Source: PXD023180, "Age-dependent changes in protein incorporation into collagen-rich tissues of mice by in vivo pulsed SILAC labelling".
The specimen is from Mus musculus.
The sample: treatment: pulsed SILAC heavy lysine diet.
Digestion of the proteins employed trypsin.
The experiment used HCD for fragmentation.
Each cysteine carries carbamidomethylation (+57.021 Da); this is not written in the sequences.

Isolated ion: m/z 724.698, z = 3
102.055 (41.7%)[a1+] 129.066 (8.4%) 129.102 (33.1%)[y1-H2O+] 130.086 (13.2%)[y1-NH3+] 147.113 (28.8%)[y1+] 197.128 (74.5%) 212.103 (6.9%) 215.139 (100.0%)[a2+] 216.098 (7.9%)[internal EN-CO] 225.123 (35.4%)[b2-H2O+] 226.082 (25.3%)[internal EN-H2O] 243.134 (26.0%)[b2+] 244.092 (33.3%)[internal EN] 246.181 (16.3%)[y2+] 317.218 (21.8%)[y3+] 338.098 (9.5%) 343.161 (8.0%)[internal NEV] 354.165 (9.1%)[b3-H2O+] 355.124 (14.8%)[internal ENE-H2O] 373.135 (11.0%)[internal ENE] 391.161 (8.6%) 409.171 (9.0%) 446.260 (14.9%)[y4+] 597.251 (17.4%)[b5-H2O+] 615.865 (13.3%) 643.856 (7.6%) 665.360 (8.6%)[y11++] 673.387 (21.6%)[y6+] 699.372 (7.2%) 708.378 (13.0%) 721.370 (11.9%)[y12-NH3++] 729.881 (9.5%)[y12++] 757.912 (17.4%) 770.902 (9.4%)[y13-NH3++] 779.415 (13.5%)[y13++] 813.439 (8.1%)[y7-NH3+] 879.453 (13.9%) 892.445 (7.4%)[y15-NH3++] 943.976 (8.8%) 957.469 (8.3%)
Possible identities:
1. ELENEVENEQKR[+0.9840]NIEAVK	high
Calculated monoisotopic mass: 2171.0706 Da | Backbone bonds with an ion: 9 of 17 | Stretches of unproven order: E1-L2, E3-E5, N8-R12, N13-I14